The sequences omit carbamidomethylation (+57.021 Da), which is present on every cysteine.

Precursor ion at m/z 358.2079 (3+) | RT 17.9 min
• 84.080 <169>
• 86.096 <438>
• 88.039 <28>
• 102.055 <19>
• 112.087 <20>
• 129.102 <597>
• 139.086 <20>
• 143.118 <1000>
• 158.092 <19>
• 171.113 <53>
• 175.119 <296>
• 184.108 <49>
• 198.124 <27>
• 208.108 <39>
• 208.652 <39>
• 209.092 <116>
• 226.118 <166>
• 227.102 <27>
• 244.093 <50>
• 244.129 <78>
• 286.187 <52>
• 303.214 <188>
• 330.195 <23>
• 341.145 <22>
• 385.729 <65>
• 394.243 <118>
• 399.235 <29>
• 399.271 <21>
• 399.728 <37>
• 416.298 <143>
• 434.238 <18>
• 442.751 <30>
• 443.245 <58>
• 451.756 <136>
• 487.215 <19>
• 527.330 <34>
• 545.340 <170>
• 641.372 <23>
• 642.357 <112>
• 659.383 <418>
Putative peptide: GIDKNEIKR (firm)
Explained intensity: 77%
Protein: Elongation factor Tu (tuf, A0A2G9IHV0)
Residues: 282-290
Taxon: Prevotella intermedia
Stretches of unproven order: G1-I2
Fragment matches: y_1 = 175.119; y_2 = 303.214; y_3 = 416.298; y_3++ = 208.652; y_4 = 545.340; y_5 = 659.383; y_5++ = 330.195; y_6++ = 394.243; y_7++ = 451.756; b_2 = 171.113; y_1-NH3 = 158.092; y_2-NH3 = 286.187; y_3-NH3 = 399.271; y_4-H2O = 527.330; y_5-H2O = 641.372; y_5-NH3 = 642.357; y_6-NH3++ = 385.729; y_7-H2O++ = 442.751; y_7-NH3++ = 443.245; a_2 = 143.118; int(NE) = 244.093; int(DK) = 244.129; int(DKNE) = 487.215; K-NH3 immonium = 84.080; L/I immonium = 86.096; D immonium = 88.039; E immonium = 102.055; R-NH3 immonium = 112.087

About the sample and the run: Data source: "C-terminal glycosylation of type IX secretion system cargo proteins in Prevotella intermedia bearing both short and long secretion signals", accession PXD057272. The sample was taken from Prevotella intermedia ATCC 25611 = DSM 20706. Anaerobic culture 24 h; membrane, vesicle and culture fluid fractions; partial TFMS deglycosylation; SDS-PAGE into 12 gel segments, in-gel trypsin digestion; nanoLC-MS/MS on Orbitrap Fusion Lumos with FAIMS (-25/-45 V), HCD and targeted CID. Sample details: strain: ATCC 25611; medium: brain-heart infusion and tryptic soy broth with hemin, vitamin K and cysteine; time: 24 h growth. Protease for the digest: trypsin. Instrument: Orbitrap Fusion Lumos.